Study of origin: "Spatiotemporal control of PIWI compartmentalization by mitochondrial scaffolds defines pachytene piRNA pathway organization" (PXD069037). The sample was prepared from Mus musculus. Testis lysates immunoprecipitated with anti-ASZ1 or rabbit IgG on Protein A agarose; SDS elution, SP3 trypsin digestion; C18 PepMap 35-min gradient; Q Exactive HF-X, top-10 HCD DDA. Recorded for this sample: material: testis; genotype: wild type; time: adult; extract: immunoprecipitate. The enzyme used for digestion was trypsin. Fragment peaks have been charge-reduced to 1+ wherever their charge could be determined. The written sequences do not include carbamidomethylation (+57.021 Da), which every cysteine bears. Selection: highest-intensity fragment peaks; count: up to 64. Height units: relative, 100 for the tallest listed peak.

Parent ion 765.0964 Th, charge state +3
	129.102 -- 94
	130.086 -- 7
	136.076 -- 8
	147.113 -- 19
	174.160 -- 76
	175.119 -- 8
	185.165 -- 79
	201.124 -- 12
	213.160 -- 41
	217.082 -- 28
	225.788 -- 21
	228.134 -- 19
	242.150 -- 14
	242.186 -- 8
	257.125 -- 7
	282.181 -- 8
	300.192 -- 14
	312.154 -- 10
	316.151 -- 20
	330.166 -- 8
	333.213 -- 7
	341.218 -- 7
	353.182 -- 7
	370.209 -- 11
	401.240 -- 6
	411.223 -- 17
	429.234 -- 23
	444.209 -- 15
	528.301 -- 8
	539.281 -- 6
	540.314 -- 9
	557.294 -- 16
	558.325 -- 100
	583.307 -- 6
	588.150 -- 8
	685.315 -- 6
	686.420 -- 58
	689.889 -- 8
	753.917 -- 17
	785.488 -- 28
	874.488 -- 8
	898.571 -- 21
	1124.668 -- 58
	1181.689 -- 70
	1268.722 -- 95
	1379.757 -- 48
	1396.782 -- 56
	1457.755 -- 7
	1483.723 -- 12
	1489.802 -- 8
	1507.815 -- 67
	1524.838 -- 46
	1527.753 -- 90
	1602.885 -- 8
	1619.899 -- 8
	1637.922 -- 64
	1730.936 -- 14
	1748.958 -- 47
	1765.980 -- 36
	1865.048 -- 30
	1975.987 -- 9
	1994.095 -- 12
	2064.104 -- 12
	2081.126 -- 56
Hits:
#1 VLSEVQLQQSGPELVKPGASVK (99%)
Modifications: none
Molecular formula: C101H173N27O33
Theoretical neutral mass: 2292.2689 Da
Error: -0.7 ppm
Backbone bonds with an ion: 16 of 21
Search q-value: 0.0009
Observed mass: 2292.267 Da
Peak assignments: y6 = 558.325; y13 = 1268.722; y1-18 = 129.102; a2 = 185.165; y12 = 1181.689; y15-17 = 1507.815; y16 = 1637.922; y11 = 1124.668; y7 = 686.420; y14 = 1396.782; y20 = 2081.126; y14-17 = 1379.757; y17-17 = 1748.958; y15 = 1524.838; b2 = 213.160; y17 = 1765.980; y18 = 1865.048; internal-SE = 217.082; y8 = 785.488; b4 = 429.234; y9 = 898.571; internal-SEV = 316.151; y1 = 147.113; internal-VQ = 228.134; y15-18^2 = 753.917; b4-18 = 411.223; internal-SEVQ = 444.209; internal-QL = 242.150; b3 = 300.192; internal-LS = 201.124; y19 = 1994.095; y20-17 = 2064.104; internal-QLQ = 370.209; internal-LSE-18 = 312.154; y6-18 = 540.314; y17-18^2 = 874.488; internal-LSE = 330.166; y14-18^2 = 689.889; b5 = 528.301; b3-18 = 282.181; y16-18 = 1619.899; y1-17 = 130.086; internal-VQL = 341.218; y3 = 333.213; internal-QQ = 257.125; a4 = 401.240